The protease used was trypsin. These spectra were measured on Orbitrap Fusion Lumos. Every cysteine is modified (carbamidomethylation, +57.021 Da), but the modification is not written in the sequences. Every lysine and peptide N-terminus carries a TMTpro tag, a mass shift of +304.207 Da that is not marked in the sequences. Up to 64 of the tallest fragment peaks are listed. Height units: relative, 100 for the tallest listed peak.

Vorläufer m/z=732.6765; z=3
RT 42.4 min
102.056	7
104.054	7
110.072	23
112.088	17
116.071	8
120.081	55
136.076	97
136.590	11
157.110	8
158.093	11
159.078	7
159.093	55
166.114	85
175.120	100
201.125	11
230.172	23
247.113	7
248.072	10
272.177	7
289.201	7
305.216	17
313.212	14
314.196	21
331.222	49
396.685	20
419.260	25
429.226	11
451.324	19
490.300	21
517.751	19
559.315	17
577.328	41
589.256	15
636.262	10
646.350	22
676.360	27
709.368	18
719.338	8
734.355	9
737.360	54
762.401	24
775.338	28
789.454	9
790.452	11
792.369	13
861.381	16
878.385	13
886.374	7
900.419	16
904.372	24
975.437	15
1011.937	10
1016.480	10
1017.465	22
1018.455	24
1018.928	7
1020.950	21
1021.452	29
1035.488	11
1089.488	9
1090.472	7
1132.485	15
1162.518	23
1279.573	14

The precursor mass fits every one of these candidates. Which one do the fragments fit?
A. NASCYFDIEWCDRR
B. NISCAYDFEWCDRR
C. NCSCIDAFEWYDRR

Answer: A, NASCYFDIEWCDRR.

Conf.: 90%
Explained peaks: 102.056 E immonium, 112.088 R-NH3 immonium, 120.081 F immonium, 136.076 Y immonium, 157.110 y1-H2O, 158.093 y1-NH3, 159.078 int. AS, 159.093 W immonium, 166.114 y2++, 175.120 y1, 248.072 int. SC, 305.216 tag ion, 313.212 y2-H2O, 314.196 y2-NH3, 331.222 y2, 396.685 y5++, 419.260 b1, 429.226 y3-NH3, 490.300 b2, 517.751 y7++, 559.315 b3-H2O, 577.328 b3, 589.256 y4-NH3, 709.368 a4, 719.338 b4-H2O, 737.360 b4, 775.338 y5-NH3, 792.369 y5, 900.419 b5, 904.372 y6-NH3, 1016.480 y7-H2O, 1017.465 y7-NH3, 1132.485 y8-NH3, 1162.518 b7, 1279.573 y9-NH3